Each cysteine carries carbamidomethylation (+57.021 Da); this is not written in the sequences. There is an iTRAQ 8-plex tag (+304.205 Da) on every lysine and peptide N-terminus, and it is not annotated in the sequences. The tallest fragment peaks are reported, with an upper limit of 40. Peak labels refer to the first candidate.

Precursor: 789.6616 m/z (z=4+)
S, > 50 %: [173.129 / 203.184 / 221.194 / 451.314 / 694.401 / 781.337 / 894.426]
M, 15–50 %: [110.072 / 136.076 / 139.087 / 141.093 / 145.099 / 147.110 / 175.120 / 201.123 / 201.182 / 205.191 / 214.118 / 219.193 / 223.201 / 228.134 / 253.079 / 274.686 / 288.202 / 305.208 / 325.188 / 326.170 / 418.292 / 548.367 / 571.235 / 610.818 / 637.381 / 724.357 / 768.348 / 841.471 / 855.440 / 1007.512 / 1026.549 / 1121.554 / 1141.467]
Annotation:
451.314	y1 +K
637.381	y3 +GE
694.401	y4 +G
841.471	y5 +F
1026.549	y8 +GGA
781.337	b5
894.426	b6 +I
1007.512	b7 +I
1121.554	b8 +N
228.134	int IGG
325.188	int NIP
Putative peptide: GSDCGIINVNIPTNGAEIGGAFGGEK (probable)
Mods: only the fixed ones | Chemical formula: C121[13C]14H219N37[15N]2O45S | Monoisotopic mass: 3154.6178 Da | Bond coverage: 9 of 25 | Protein match: aldehyde dehydrogenase (NAD(+)) (C7M84_005178, A0A3R7PT34) | Residues: 471-496 | Protein's organism: Penaeus vannamei

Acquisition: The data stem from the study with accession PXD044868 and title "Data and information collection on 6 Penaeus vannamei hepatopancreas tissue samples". Material from Penaeus vannamei was analysed. Conditions of this sample: material: hepatopancreas; treatment: white spot syndrome virus infection; time: 12 h post infection. Protein cleavage by trypsin. These spectra were measured on Q Exactive HF.